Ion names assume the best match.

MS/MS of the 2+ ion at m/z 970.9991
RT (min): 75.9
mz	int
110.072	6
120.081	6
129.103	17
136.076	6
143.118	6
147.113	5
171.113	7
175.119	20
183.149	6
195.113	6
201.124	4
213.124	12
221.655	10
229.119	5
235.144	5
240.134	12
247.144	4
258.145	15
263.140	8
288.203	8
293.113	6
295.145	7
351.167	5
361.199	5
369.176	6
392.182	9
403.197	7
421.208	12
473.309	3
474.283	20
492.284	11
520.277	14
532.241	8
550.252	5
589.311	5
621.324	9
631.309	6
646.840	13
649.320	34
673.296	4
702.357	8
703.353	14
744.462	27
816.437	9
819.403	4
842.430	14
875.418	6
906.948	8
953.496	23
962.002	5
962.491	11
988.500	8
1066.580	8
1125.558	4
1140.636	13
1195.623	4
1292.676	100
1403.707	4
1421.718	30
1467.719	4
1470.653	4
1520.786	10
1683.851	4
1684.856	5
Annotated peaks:
110.072  immonium H
136.076  immonium Y
175.119  y1
201.124  int. VE-CO
229.119  int. VE
235.144  int. YV-CO
240.134  b2-H2O
258.145  b2
263.140  int. YV
293.113  int. EY
361.199  y2
392.182  int. EYV
403.197  b3-H2O
421.208  b3
474.283  y3
492.284  a4
520.277  b4
589.311  y4
621.324  a5
631.309  b5-H2O
646.840  y10 2+
649.320  b5
702.357  y11-H2O 2+
703.353  y5
816.437  y6
842.430  y13 2+
875.418  b7
906.948  y14 2+
953.496  y7
962.491  precursor-NH3 2+
988.500  b8
1066.580  y8
1125.558  b9
1195.623  y9
1292.676  y10
1403.707  y11-H2O
1421.718  y11
1467.719  b12
1520.786  y12
1683.851  y13
1684.856  y13 M+1
Sequence: KEYVEPELHINDLWR, 99%
Calculated monoisotopic mass: 1939.9792 Da; Backbone bonds with an ion: 14 of 14; Source protein: Transcription elongation factor SPT6 (SUPT6H, Q7KZ85); Protein positions: 381-395; Order not fixed by the main ion series: none

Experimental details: The sample material stems from Homo sapiens. Sample conditions: material: bladder tissue; method: LC-MS/MS, Q Exactive HF. The proteins were cleaved with trypsin. Fragmentation mode: HCD.